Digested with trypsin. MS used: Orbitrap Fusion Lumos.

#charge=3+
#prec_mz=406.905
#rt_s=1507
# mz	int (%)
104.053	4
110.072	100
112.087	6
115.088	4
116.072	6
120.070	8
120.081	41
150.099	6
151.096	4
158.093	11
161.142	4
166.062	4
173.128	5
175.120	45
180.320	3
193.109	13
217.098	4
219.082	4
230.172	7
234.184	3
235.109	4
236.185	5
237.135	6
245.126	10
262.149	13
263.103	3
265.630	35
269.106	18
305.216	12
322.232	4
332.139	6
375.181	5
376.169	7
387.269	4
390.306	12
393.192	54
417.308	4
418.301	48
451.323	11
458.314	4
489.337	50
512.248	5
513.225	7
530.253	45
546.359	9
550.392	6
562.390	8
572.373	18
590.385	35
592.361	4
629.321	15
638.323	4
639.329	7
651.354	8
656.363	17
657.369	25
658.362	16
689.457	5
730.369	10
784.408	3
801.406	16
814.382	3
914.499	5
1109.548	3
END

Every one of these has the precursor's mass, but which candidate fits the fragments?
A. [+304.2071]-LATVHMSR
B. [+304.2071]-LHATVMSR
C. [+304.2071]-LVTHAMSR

[+304.2071]-LATVHMSR, labeled A.

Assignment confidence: 0.99
Fragment annotation:
ion	m/z
y1	175.120
y2	262.149
y3	393.192
y4	530.253
y4^2	265.630
y5	629.321
y6	730.369
y7	801.406
b1	418.301
b2	489.337
b3	590.385
b4	689.457
y1-NH3	158.093
y2-NH3	245.126
y3-H2O	375.181
y3-NH3	376.169
y4-NH3	513.225
b3-H2O	572.373
a1	390.306
a3	562.390
MS internal	219.082
VH internal	237.135
HM internal	269.106
immonium M	104.053
immonium H	110.072
immonium R-NH3	112.087
whole tag	305.216